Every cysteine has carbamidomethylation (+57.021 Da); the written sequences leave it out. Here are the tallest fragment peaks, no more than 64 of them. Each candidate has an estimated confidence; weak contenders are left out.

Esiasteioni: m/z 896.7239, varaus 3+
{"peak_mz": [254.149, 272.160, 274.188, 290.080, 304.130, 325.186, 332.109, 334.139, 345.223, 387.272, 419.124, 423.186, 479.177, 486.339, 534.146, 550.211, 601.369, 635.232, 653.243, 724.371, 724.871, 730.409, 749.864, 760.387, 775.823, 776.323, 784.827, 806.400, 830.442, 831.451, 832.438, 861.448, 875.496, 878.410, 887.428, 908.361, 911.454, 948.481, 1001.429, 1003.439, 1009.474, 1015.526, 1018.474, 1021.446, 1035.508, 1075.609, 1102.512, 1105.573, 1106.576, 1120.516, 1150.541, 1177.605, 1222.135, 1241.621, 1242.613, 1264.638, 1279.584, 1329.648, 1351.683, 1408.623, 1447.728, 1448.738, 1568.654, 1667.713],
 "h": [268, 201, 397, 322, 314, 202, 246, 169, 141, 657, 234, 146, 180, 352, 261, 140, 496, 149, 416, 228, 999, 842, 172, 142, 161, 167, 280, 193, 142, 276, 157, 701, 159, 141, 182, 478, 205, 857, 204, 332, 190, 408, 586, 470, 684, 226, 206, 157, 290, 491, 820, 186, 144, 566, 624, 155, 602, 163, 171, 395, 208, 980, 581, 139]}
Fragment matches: 274.188 y2, 387.272 y3, 486.339 y4, 601.369 y5, 730.409 y6, 861.448 y7, 948.481 y8, 1035.508 y9, 1150.541 y10, 1279.584 y11, 1408.623 y12, 1568.654 y13, 784.827 y13++, 1667.713 y14, 1018.474 y18++, 423.186 b4, 653.243 b6, 908.361 b9, 1021.446 b10, 1120.516 b11, 775.823 y13-H2O++, 776.323 y13-NH3++, 304.130 b3-H2O, 635.232 b6-H2O, 1003.439 b10-H2O, 1102.512 b11-H2O, 290.080 internal CE, 332.109 internal TDD, 419.124 internal CEE, 479.177 internal FTDD, 534.146 internal CEED
Putative peptide: SSFTDDPGTLVCEEDSSMEDVLVR
How sure: very strong
Alternative assignments: none
Calculated mass: 2687.1578 Da
Error: -3.0 ppm
Explained intensity: 60%
Backbone bonds with an ion: 16 of 23
Protein match: Aspartokinase (MXAN_3466, Q1D6R0)
Order not fixed by the main ion series: S1-T4, P7-T9, V23-R24
Probable co-eluting peptide: LASAPSSAFQGEWLLGR, 2+, precursor 895.47. Ions: 272.160 b3, 345.223 y3, 1105.573 y9, 1447.728 y13

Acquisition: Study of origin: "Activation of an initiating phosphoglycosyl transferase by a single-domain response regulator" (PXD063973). The biological source of the sample is Myxococcus xanthus DK 1622. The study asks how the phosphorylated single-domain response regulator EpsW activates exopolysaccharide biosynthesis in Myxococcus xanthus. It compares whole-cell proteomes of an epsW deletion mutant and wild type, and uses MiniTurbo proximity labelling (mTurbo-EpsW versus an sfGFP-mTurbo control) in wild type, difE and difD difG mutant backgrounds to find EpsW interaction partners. Experimental condition: strain: DK1622 background; material: cells. The protease used was trypsin. Fragmentation: HCD; instrument: Orbitrap Exploris 480.